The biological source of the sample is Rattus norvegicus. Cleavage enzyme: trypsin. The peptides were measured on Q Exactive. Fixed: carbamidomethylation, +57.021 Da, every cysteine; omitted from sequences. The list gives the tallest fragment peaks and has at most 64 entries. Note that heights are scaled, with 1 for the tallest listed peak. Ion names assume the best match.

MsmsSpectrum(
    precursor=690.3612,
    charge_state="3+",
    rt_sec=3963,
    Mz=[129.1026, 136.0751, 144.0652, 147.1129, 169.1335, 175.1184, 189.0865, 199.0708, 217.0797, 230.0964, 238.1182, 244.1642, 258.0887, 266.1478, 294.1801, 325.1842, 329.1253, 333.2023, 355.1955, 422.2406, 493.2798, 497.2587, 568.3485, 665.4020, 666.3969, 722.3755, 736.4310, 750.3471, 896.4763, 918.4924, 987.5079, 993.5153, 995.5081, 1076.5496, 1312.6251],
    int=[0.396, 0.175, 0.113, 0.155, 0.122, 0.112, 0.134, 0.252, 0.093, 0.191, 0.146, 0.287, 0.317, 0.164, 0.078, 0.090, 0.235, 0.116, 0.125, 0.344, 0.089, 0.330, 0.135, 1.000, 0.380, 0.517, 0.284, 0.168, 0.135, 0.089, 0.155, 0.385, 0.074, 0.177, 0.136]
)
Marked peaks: {"y1": 147.11, "y2": 244.16, "y5": 568.35, "y6": 665.40, "y6^2": 333.20, "y7": 736.43, "y8": 896.48, "y9": 993.52, "y9^2": 497.26, "b6": 722.38, "b8": 918.49, "b10": 1076.55, "y1-H2O": 129.10, "y3-NH3": 355.20, "b9-H2O": 987.51, "internal TD-CO": 189.09, "internal TD-H2O": 199.07, "internal TD": 217.08, "internal PC-CO": 230.10, "internal PC": 258.09, "internal APP": 266.15, "internal PPV": 294.18, "internal PVQ": 325.18, "internal APC": 329.13, "internal PPVQ": 422.24, "Imm-Y": 136.08}
Sequence: KTYITDPVSAPCAPPVQPK, 99%
Mods: only the fixed ones
Formula: C93H149N23O28S
Calculated mass: 2068.0663 Da
Mass error: -2.2 ppm
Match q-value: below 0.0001
Source protein: Lipoma-preferred partner homolog (Lpp, Q5XI07)
Residues: 350-368
Protein's organism: Rattus norvegicus